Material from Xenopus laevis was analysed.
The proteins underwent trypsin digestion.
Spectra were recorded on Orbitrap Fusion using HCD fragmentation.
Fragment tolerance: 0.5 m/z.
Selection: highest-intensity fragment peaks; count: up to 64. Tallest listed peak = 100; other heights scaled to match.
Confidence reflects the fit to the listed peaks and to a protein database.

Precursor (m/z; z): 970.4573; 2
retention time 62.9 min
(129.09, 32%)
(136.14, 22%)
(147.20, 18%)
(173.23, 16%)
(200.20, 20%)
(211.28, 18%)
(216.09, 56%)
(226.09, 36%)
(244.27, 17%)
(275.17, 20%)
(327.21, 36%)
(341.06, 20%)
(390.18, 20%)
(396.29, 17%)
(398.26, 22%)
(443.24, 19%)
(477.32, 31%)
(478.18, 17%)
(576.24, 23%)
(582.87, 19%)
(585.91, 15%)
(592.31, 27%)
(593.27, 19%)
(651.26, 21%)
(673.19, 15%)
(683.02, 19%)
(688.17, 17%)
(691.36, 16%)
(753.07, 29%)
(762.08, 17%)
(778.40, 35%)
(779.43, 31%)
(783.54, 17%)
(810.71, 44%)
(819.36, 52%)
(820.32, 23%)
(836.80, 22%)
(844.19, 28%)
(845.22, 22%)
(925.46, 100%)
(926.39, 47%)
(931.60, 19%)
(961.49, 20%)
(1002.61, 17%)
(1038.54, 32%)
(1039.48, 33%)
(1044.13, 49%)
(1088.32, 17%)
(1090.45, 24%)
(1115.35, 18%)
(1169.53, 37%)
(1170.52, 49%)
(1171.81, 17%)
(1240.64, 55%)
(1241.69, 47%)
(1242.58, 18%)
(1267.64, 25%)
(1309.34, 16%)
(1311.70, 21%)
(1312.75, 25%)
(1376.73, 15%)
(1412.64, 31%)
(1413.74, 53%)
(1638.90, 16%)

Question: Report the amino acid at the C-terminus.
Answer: K, lysine.

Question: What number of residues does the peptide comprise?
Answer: A total of 19 residues.

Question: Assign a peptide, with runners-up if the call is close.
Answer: SQSPQTAAMIFSVDSDAGK, probability 0.99

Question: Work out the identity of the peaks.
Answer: 925.46 = y9+ | 216.09 = b2+ | 1240.64 = y12+ | 819.36 = y16++ | 926.39 = y9+ isotope | 1241.69 = y12+ isotope | 1169.53 = y11+ | 778.40 = y8+ | 1038.54 = y10+ | 129.09 = y1-H2O+ | 1412.64 = y14+ | 477.32 = y5+ | 592.31 = y6+ | 1311.70 = y13+ | 275.17 = y3+ or a3+ | 390.18 = y4+ | 961.49 = p-H2O++ | 147.20 = y1+ | 762.08 = y15-H2O++ | 691.36 = y7+